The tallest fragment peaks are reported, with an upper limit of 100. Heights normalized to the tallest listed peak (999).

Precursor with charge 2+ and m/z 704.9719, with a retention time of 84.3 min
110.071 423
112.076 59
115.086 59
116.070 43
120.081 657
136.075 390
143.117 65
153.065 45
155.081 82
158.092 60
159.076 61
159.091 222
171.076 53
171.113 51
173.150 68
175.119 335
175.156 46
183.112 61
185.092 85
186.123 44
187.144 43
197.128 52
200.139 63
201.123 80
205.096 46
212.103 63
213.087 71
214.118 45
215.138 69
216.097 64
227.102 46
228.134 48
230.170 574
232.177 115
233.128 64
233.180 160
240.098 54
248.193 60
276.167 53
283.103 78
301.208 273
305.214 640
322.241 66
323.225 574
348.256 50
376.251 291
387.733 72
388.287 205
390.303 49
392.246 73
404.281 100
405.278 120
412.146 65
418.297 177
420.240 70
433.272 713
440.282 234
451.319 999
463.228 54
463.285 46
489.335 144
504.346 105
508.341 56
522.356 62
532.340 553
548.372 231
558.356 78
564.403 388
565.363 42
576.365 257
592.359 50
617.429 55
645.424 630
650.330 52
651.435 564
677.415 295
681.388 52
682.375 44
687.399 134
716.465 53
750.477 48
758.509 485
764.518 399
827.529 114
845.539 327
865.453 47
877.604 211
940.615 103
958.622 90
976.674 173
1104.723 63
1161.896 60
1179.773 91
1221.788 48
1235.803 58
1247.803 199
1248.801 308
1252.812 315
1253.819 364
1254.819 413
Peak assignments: 451.319: y1, 564.403: y2, 651.435: y3, 764.518: y4, 877.604: y5, 976.674: y6, 433.272: b1, 532.340: b2, 645.424: b3, 758.509: b4, 845.539: b5, 958.622: b6, 827.529: b5-H2O, 940.615: b6-H2O, 405.278: a1, 504.346: a2, 617.429: a3, 305.214: whole tag
Best hit: [+304.2071]-QVLLSLK[+304.2071]
How sure: 98%
Modified residues: a TMTpro tag on the N-terminus and a TMTpro tag on K7; Explained intensity: 38%; Species: Homo sapiens; Order not fixed by the main ion series: none

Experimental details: Organism: Homo sapiens. The peptides come from proteins digested with trypsin. The spectra come from Orbitrap Exploris 480, and fragmentation was by HCD.